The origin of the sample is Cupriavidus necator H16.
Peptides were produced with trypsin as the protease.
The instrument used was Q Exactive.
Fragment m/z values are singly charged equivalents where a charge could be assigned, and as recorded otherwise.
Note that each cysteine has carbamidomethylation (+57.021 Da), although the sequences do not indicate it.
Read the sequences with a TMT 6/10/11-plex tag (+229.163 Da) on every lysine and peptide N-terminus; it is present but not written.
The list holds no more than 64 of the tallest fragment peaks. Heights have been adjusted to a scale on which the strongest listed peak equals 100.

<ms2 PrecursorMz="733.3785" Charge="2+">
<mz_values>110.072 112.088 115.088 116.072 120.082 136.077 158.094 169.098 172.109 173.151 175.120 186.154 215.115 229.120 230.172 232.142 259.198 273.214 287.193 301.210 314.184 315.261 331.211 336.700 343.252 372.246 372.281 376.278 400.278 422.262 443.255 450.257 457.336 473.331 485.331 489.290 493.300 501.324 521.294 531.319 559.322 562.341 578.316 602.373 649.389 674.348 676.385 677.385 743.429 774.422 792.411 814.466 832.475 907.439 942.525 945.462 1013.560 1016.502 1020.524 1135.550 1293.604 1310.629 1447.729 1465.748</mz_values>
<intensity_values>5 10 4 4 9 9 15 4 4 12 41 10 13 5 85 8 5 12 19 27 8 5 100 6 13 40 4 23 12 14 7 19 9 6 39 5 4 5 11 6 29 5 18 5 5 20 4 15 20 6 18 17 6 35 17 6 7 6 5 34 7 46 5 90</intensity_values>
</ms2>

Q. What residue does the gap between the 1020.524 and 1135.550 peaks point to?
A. The gap equals 115.026 and corresponds to aspartate (D), which has a residue mass of 115.027.

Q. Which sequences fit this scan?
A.
1) GYAGVDDLDVGR (prob. 99%)

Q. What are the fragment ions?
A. 112.088 is imm R-NH3, 136.077 is imm Y, 158.094 is y1-NH3, 175.120 is y1, 215.115 is y2-NH3, 229.120 is int(DL), 230.172 is cleaved tag, 232.142 is y2, 259.198 is a1, 287.193 is b1, 314.184 is y3-NH3, 331.211 is y3, 422.262 is a2, 450.257 is b2, 493.300 is a3, 521.294 is b3, 559.322 is y5, 578.316 is b4, 649.389 is a5, 674.348 is y6, 677.385 is b5, 792.411 is b6, 907.439 is b7, 945.462 is y9, 1016.502 is y10, 1020.524 is b8, 1135.550 is b9, 1465.748 is prec

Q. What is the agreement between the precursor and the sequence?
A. The calculated value is m/z 733.3779, and the resulting error is +0.9 ppm.